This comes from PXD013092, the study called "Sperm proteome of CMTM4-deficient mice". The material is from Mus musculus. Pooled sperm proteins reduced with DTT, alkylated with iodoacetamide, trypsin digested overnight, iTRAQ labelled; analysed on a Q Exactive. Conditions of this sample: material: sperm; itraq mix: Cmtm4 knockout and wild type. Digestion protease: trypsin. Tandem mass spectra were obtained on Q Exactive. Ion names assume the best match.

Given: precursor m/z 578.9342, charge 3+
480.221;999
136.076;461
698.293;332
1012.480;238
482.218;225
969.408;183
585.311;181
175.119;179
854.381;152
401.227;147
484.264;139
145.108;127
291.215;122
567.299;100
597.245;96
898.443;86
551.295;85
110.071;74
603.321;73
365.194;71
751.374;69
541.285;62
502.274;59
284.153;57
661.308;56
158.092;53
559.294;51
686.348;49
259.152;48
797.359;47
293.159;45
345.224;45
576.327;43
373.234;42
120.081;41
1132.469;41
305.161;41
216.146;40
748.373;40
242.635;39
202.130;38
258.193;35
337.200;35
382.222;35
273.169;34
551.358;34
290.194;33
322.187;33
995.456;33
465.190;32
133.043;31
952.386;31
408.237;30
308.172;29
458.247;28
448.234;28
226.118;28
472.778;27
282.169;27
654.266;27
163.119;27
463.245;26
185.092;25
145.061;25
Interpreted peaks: imm. Y at 136.076 | y5+ at 698.293 | y3+ at 482.218 | y8+ at 969.408 | b5-H2O+ at 585.311 | y1+ at 175.119 | y7+ at 854.381 | b3+ at 401.227 | b4-H2O+ at 484.264 | cleaved tag at 145.108 | y4+ at 597.245 | b5+ at 603.321 | b4+ at 502.274 | y1-NH3+ at 158.092 | y6+ at 797.359 | a3+ at 373.234 | imm. F at 120.081 | y9+ at 1132.469 | y2-NH3+ at 305.161 | b1+ at 216.146 | b6-H2O+ at 748.373 | b2+ at 273.169 | y2+ at 322.187 | y3-NH3+ at 465.190 | imm. C(cam) at 133.043 | y8-NH3+ at 952.386
Possible identities:
  [iTRAQ4plex]-AGQTTYN[Deamidated]GVTDC[Carbamidomethyl]FR	0.99
Theoretical neutral mass: 1733.7801 Da
Mass error: +0.4 ppm
Taxon: Mus musculus